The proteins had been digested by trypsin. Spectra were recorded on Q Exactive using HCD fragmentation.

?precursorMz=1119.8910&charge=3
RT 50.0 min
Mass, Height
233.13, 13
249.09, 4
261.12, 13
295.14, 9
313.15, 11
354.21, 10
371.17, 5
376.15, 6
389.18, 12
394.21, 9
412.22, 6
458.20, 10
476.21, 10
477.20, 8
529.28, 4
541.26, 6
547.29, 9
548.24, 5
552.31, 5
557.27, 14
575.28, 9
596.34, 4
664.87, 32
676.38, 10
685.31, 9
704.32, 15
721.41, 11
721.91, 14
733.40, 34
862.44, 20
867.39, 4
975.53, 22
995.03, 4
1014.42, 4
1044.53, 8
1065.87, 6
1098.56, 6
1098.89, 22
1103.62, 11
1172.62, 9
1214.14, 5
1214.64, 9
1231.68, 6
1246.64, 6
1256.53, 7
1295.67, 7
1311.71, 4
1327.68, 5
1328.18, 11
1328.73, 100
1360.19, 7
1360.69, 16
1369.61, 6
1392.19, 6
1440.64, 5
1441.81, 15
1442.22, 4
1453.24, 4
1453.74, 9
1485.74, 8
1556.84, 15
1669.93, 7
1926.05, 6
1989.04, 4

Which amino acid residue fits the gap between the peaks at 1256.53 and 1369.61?
The distance between the peaks is 113.08, which fits the residue mass of leucine or isoleucine (L/I), 113.08.

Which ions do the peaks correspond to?
* 676.38 = y6
* 733.40 = y7
* 862.44 = y8
* 975.53 = y9
* 1103.62 = y10
* 552.31 = y10^2
* 1231.68 = y11
* 1328.73 = y12
* 664.87 = y12^2
* 1441.81 = y13
* 721.41 = y13^2
* 1556.84 = y14
* 1669.93 = y15
* 1989.04 = y18
* 995.03 = y18^2
* 1172.62 = y22^2
* 1327.68 = y24^2
* 1392.19 = y25^2
* 261.12 = b2
* 389.18 = b3
* 476.21 = b4
* 575.28 = b5
* 704.32 = b6
* 867.39 = b7
* 1014.42 = b8
* 1256.53 = b11
* 1369.61 = b12
* 1440.64 = b13
* 1214.64 = y11-NH3
* 1311.71 = y12-NH3
* 1295.67 = y24-CH4SO^2
* 1360.19 = y25-CH4SO^2
* 371.17 = b3-H2O
* 458.20 = b4-H2O
* 557.27 = b5-H2O
* 233.13 = a2
* 547.29 = a5
* 1098.56 = precursor-CH4SO^3
* 249.09 = int. TM[+15.9949]
* 295.14 = int. PQS-H2O
* 313.15 = int. PQS
* 354.21 = int. PQK
* 376.15 = int. M[+15.9949]LD
* 412.22 = int. PQSV
* 477.20 = int. TM[+15.9949]LD
* 541.26 = int. PQSVE
* 596.34 = int. PQKLE
* 721.91 = y13^2 isotope
* 1098.89 = precursor-CH4SO^3 isotope
* 1328.18 = y24^2 isotope
* 1360.69 = y25-CH4SO^2 isotope

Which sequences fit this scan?
YPQSVEYM[+15.9949]GANIATM[+15.9949]LDIPQKLEGPGYALR
Match probability: 0.98

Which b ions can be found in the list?
b2, b3, b4, b5, b6, b7, b8, b11, b12 and b13.